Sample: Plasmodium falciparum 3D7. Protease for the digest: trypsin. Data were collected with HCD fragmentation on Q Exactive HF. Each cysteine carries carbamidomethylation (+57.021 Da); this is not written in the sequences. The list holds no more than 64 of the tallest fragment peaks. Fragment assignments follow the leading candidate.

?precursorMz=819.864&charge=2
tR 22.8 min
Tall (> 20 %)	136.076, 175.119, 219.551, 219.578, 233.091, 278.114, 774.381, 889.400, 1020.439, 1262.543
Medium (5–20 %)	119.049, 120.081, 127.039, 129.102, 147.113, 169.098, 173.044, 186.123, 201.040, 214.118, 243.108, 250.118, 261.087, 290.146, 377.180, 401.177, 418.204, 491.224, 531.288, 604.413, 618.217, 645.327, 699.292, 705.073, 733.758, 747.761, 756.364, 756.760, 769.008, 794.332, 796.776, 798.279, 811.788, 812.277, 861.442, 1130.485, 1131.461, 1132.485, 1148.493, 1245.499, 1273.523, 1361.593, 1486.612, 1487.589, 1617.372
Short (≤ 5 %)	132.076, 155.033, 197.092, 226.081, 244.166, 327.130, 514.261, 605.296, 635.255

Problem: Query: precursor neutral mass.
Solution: In daltons, 1637.713, from (m/z − 1.00728) × 2.

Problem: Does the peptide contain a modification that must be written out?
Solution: None to report.

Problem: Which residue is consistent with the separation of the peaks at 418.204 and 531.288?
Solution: Spacing 113.084 -> leucine or isoleucine (L/I), residue mass 113.084.

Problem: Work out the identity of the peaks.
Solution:
175.119 y1 +R
290.146 y2 +D
418.204 y3 +Q
531.288 y4 +L
645.327 y5 +N
889.400 y7 +DE
1020.439 y8 +M
1148.493 y9 +Q
1262.543 y10 +N
278.114 b2 +YN
377.180 b3 +V
491.224 b4 +N
401.177 y3-NH3
514.261 y4-NH3
756.364 y6-H2O
1130.485 y9-H2O
1131.461 y9-NH3
261.087 b2-NH3
250.118 a2
186.123 int. NV-CO
214.118 int. NV
243.108 int. NQ
136.076 Y immonium

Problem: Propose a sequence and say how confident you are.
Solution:
1. YNVNQMDENLQDR	99%

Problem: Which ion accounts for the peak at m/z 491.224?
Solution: The signal at m/z 491.224 is annotated b4: the first 4 residues (YNVN), charge 1+.

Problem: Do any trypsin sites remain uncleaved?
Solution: No missed cleavages.

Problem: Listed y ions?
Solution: y1, y2, y3, y4, y5, y7, y8, y9 and y10.